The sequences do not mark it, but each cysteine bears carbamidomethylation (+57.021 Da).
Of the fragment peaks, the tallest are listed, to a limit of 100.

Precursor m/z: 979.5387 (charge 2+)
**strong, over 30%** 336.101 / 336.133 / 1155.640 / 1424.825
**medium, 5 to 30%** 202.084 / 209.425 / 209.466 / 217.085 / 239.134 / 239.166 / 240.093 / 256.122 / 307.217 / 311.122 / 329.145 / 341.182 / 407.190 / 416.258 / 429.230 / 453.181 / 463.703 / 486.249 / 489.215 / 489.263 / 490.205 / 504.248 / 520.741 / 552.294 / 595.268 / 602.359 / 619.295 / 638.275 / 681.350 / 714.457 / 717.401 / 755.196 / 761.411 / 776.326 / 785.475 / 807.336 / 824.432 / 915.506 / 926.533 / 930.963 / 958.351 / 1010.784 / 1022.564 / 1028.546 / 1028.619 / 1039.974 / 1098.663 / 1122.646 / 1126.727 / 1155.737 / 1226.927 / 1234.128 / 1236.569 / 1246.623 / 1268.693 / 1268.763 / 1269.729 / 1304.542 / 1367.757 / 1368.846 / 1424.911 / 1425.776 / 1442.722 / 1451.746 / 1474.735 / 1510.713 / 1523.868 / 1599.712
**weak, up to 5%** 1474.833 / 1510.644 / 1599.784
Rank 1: YDGVVGVLGAIEAINALQR
Confidence: probable
Calculated mass: 1957.0633 Da
Share of listed intensity explained: 23%
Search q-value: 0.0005
From protein: Ureidoglycolate hydrolase (COLO4_15798, A0A1R3JL09)
Residues: 110-128
Measured neutral mass: 1957.063 Da
Residues the ladder does not order: Y1-V4, A10-E12, A13-A16, L17-R19
Assignments: 416.258 [y3], 785.475 [y7], 1098.663 [y10], 1155.640 [y11], 1268.763 [y12], 1367.757 [y13], 1424.825 [y14], 1523.868 [y15]

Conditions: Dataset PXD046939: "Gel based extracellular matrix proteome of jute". Sample species: Corchorus olitorius. The sample: strain: O-4; material: seedling. The enzyme used for digestion was trypsin. The instrument used was TripleTOF 6600.